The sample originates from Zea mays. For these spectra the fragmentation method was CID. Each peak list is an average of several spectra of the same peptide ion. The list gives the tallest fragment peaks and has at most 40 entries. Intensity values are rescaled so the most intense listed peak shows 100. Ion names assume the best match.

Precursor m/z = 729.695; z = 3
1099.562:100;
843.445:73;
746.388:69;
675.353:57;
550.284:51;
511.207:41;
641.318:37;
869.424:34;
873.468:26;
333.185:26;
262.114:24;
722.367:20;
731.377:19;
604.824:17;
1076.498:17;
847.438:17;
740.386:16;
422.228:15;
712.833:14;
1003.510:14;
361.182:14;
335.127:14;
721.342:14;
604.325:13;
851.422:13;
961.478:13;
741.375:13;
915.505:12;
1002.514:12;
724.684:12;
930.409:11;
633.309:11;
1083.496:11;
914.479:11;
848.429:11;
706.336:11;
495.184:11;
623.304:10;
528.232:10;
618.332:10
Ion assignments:
618.33 → y5
675.35 → y6
746.39 → y7
847.44 → y8
961.48 → y9
1076.50 → y10
528.23 → b5
641.32 → b6
740.39 → b7
869.42 → b8
511.21 → b5-NH3
623.30 → b6-H2O
851.42 → b8-H2O
848.43 → y8 iso1
Putative peptide: QGNVEIVEIEDNTAGC(cam)VAIR
Confidence: 0.99
Chemical formula: C90H151N27O34S
Monoisotopic mass: 2186.0637 Da
Matched intensity: 38%